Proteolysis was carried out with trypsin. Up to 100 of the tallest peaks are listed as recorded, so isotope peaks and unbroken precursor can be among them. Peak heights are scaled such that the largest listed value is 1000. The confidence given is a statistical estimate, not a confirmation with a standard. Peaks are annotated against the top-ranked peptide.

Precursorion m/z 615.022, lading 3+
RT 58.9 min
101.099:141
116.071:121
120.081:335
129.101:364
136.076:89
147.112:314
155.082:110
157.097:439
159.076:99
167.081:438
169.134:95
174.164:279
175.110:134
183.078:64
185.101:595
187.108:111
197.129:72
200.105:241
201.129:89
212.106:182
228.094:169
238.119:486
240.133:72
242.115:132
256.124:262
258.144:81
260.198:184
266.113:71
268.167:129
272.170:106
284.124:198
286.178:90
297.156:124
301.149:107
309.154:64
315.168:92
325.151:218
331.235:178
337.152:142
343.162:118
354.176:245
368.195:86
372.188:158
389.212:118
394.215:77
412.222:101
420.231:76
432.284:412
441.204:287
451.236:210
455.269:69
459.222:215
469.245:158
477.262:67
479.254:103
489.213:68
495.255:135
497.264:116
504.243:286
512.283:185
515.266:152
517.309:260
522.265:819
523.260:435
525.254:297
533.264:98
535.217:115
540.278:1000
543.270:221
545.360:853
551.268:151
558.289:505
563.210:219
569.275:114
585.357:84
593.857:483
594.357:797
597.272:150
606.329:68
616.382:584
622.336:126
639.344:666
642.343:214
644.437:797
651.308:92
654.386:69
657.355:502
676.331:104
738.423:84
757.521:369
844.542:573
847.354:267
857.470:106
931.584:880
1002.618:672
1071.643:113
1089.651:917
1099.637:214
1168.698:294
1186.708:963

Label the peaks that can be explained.
147.112 [y1], 260.198 [y2], 331.235 [y3], 432.284 [y4], 545.360 [y5], 644.437 [y6], 757.521 [y7], 844.542 [y8], 931.584 [y9], 1002.618 [y10], 1089.651 [y11], 1186.708 [y12], 593.857 [y12^2+], 200.105 [b2], 301.149 [b3], 372.188 [b4], 459.222 [b5], 558.289 [b6], 657.355 [b7], 129.101 [y1-H2O], 1071.643 [y11-H2O], 1168.698 [y12-H2O], 183.078 [b2-NH3], 284.124 [b3-NH3], 354.176 [b4-H2O], 441.204 [b5-H2O], 540.278 [b6-H2O], 639.344 [b7-H2O], 159.076 [internal AS], 169.134 [internal VP-CO], 187.108 [internal SV], 197.129 [internal VP], 240.133 [internal ASV-H2O], 258.144 [internal ASV], 268.167 [internal SVV-H2O], 286.178 [internal SVV], 343.162 [internal PSAS]

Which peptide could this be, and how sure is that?
QATASVVPSASSLVITALK (0.99)

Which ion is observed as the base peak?
m/z 540.278, ion b6-H2O, the first 6 residues (QATASV), charge 1+ after loss of water.

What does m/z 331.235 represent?
At m/z 331.235 the ion is y3, which denotes the last 3 residues (ALK), charge 1+.

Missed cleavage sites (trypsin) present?
No site was missed.